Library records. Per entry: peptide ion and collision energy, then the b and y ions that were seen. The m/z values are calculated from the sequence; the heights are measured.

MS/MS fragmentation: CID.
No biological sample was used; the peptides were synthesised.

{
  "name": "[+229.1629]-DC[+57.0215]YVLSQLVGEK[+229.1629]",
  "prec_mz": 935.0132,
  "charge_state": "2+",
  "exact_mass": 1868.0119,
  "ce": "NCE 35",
  "ions": {"902.55": [100, "y6"],"562.34": [68, "y3"],"880.44": [62, "b5"],"767.36": [58, "b4"],"989.58": [56, "y7"],"1307.69": [53, "b9"],"376.28": [49, "y1"],"1102.67": [44, "y8"],"1208.62": [43, "b8"],"661.41": [39, "y4"],"668.29": [32, "b3"],"1493.75": [32, "b11"],"774.49": [27, "y5"],"1364.80": [23, "y10"],"967.48": [21, "b6"],"1095.53": [21, "b7"],"505.32": [18, "y2"],"1201.74": [16, "y9"],"1524.83": [15, "y11"],"345.20": [11, "b1"],"762.92": [7, "y11 2+"],"601.37": [2, "y9 2+"],"495.30": [1, "y7 2+"]}
}

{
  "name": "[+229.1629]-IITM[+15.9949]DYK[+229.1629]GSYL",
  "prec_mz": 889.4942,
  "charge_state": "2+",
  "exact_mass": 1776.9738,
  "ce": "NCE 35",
  "ions": {"959.54": [100, "y6"],"819.45": [47, "b5"],"343.25": [27, "b1"],"456.34": [26, "b2"],"823.95": [23, "b10 2+"],"670.39": [21, "b7 2+"],"1435.73": [15, "y10"],"557.39": [14, "b3"],"742.42": [13, "b9 2+"],"1322.65": [13, "y9"],"796.48": [11, "y5"],"1074.57": [11, "y7"],"698.90": [9, "b8 2+"],"1221.60": [5, "y8"],"704.42": [4, "b4"],"982.51": [4, "b6"],"661.83": [2, "y9 2+"],"718.37": [1, "y10 2+"]}
}

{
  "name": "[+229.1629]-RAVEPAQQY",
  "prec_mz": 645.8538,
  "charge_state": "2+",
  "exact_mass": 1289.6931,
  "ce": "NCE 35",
  "ions": {"555.32": [100, "b8 2+"],"685.42": [49, "b4"],"491.29": [35, "b7 2+"],"556.38": [35, "b3"],"606.29": [34, "y5"],"981.57": [24, "b7"],"853.51": [13, "b6"],"427.26": [5, "b6 2+"],"343.21": [4, "b4 2+"],"386.27": [4, "b1"],"310.14": [3, "y2"],"391.74": [3, "b5 2+"],"457.31": [2, "b2"],"735.33": [2, "y6"],"1109.63": [2, "b8"],"438.20": [1, "y3"],"782.47": [1, "b5"]}
}

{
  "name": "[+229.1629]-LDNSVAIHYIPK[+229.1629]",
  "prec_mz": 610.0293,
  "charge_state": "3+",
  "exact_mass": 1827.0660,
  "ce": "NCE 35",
  "ions": {"473.33": [100, "y2"],"621.84": [72, "b9 2+"],"540.31": [53, "b8 2+"],"678.38": [52, "b10 2+"],"942.55": [43, "b7"],"749.48": [28, "y4"],"586.41": [27, "y3"],"829.46": [19, "b6"],"443.77": [13, "y5 2+"],"376.28": [11, "y1"],"886.53": [6, "y5"],"458.28": [5, "b2"],"758.42": [5, "b5"],"685.90": [4, "y10 2+"],"659.36": [3, "b4"],"500.31": [2, "y6 2+"],"535.83": [2, "y7 2+"],"572.32": [2, "b3"],"585.37": [2, "y8 2+"],"628.88": [1, "y9 2+"],"743.42": [1, "y11 2+"],"1079.60": [1, "b8"]}
}

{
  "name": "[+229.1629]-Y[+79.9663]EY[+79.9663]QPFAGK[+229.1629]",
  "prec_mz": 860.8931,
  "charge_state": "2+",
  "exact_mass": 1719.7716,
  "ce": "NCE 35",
  "ions": {"376.28": [100, "y1"],"473.20": [55, "b1"],"748.46": [44, "y5"],"973.33": [33, "b4"],"504.33": [17, "y3"],"433.30": [15, "y2"],"1288.49": [14, "b7"],"1217.45": [12, "b6"],"602.24": [8, "b2"],"845.27": [8, "b3"],"876.51": [5, "y6"],"1119.54": [5, "y7"],"1345.51": [5, "b8"],"651.40": [4, "y4"],"1248.59": [4, "y8"],"374.73": [3, "y5 2+"],"1070.38": [2, "b5"]}
}

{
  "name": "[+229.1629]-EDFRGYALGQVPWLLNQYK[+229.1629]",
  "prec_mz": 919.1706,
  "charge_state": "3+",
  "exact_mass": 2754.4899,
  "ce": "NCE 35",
  "ions": {"733.39": [100, "b11 2+"],"1290.74": [67, "y8"],"683.85": [66, "b10 2+"],"781.44": [63, "y4"],"1141.64": [63, "y17 2+"],"874.95": [46, "b13 2+"],"894.52": [44, "y5"],"931.49": [36, "b14 2+"],"474.24": [34, "b2"],"988.04": [34, "b15 2+"],"1465.76": [31, "b11"],"539.34": [28, "y2"],"645.87": [24, "y8 2+"],"1109.09": [24, "b17 2+"],"1007.61": [22, "y6"],"1045.06": [20, "b16 2+"],"667.40": [17, "y3"],"376.28": [16, "y1"],"1190.62": [12, "b18 2+"],"1366.70": [11, "b10"],"619.82": [9, "b9 2+"],"1181.62": [8, "b8"],"1193.69": [8, "y7"],"1199.15": [6, "y18 2+"],"591.31": [5, "b8 2+"],"359.21": [4, "b1"],"534.77": [4, "b7 2+"],"695.41": [4, "y9 2+"],"1068.53": [4, "b7"],"1238.64": [4, "b9"],"1389.81": [4, "y9"],"621.31": [3, "b3"],"777.41": [3, "b4"],"990.05": [3, "y15 2+"],"997.49": [3, "b6"],"499.25": [2, "b6 2+"],"759.44": [2, "y10 2+"],"834.43": [2, "b5"],"844.49": [2, "y12 2+"],"389.21": [1, "b4 2+"],"597.35": [1, "y7 2+"],"1574.89": [1, "y11"],"1748.90": [1, "b13"],"1861.98": [1, "b14"]}
}

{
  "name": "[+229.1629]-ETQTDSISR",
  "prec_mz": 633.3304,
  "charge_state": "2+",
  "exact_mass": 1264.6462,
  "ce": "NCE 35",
  "ions": {"462.27": [100, "y4"],"804.39": [96, "b5"],"907.45": [17, "y8"],"891.43": [13, "b6"],"359.21": [11, "b1"],"1004.51": [9, "b7"],"1091.54": [9, "b8"],"588.32": [8, "b3"],"806.40": [5, "y7"],"460.26": [4, "b2"],"678.34": [4, "y6"],"689.37": [4, "b4"],"577.29": [3, "y5"],"262.15": [1, "y2"],"375.24": [1, "y3"]}
}

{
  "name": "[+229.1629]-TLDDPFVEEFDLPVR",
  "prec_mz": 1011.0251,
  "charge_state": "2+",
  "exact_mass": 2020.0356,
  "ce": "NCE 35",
  "ions": {"1347.69": [100, "y11"],"674.36": [97, "b4"],"484.32": [39, "y4"],"559.33": [36, "b3"],"1537.73": [31, "b11"],"875.46": [21, "y7"],"1462.72": [20, "y12"],"746.42": [10, "y6"],"1650.81": [7, "b12"],"918.48": [6, "b6"],"1146.59": [6, "b8"],"444.30": [5, "b2"],"845.92": [5, "y14 2+"],"1275.63": [5, "b9"],"331.22": [3, "b1"],"1017.55": [3, "b7"],"1103.57": [3, "y9"],"1577.75": [3, "y13"],"371.24": [2, "y3"],"599.35": [2, "y5"],"625.82": [2, "y10 2+"],"789.38": [2, "y13 2+"],"1422.70": [2, "b10"],"1690.83": [2, "y14"],"1846.93": [2, "b14"],"731.86": [1, "y12 2+"],"771.41": [1, "b5"],"1250.64": [1, "y10"]}
}